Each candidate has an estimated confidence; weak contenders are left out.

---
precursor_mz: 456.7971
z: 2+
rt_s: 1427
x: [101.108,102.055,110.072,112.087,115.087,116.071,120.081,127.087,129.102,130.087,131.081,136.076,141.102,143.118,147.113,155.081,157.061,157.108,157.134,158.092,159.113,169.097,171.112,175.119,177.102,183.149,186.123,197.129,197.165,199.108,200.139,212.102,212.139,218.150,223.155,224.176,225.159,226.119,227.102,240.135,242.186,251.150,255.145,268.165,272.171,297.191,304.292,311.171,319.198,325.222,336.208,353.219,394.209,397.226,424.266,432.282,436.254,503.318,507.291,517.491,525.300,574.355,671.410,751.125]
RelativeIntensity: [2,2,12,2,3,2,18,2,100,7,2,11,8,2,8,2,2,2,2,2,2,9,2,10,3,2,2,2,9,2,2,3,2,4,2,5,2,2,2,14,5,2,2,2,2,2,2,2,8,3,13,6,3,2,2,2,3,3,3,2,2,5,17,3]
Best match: KLPAALTAK
Probability: 99%
Lower-ranked matches: none
Precursor mass error: -0.8 ppm
Share of listed intensity explained: 57%
Backbone bonds with an ion: 7 of 8
Residues the ladder does not order: K1-L2
Matched peaks: 129.102 y1-18 | 671.410 y7 | 240.135 int(PAA) | 336.208 y7^2 | 319.198 y3 | 147.113 y1 | 130.087 y1-17 | 353.219 int(LPAA) | 224.176 b2-18 | 242.186 b2 | 574.355 y6 | 218.150 y2 | 503.318 y5 | 432.282 y4 | 200.139 y2-18 | 101.108 a1 | 225.159 b2-17 | 525.300 int(PAALTA) | 197.129 b4-17^2

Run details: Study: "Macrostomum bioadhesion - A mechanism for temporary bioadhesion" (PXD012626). The analysed material came from Macrostomum lignano. Experimental condition: strain: DV1. Cleaved with trypsin. Data were collected with HCD fragmentation on Q Exactive.